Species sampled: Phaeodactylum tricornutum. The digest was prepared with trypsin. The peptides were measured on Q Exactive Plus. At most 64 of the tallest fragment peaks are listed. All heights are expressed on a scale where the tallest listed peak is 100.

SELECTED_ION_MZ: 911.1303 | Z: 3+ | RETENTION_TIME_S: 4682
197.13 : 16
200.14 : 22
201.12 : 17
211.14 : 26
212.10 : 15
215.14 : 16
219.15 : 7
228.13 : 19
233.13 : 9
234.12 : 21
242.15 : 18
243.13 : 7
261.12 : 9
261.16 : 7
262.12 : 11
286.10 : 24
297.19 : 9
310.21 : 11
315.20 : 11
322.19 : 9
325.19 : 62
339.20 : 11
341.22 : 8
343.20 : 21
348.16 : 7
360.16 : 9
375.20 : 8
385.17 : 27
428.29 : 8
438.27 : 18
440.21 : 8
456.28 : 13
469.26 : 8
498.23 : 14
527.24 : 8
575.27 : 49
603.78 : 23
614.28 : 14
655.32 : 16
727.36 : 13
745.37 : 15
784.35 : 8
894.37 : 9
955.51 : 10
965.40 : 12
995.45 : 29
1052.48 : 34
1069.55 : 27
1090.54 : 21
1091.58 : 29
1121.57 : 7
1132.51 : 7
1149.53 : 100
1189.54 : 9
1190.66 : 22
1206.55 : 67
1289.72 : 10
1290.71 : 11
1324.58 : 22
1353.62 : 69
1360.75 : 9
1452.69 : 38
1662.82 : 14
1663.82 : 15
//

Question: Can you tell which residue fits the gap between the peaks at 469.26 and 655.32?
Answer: Here the gap is 186.06, a match for glutamate (E) with carbamidomethylation with its residue mass of 186.06.

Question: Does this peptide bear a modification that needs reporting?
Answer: Yes, the peptide has carbamidomethylation on E22.

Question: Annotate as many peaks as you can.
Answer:
mz,ion
322.19,y2
469.26,y3
655.32,y4
784.35,y5
995.45,y7
498.23,y7++
1052.48,y8
1149.53,y9
575.27,y9++
1206.55,y10
603.78,y10++
1353.62,y11
1452.69,y12
1662.82,y14
242.15,b3
343.20,b4
456.28,b5
745.37,b8
955.51,b10
1069.55,b11
1132.51,y9-NH3
1189.54,y10-NH3
325.19,b4-H2O
438.27,b5-H2O
727.36,b8-H2O
1360.75,b14-H2O
315.20,a4
428.29,a5
197.13,TL-H2O internal
200.14,IN-CO internal
201.12,VT internal
211.14,PI internal
212.10,NP internal
215.14,TL internal
228.13,IN internal
310.21,PIV internal
440.21,DPIN internal
1663.82,y14 isotope

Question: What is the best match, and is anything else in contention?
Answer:
1. AAVTLSSDPINPIVFGPGPNEE[+57.0215]FFR (high)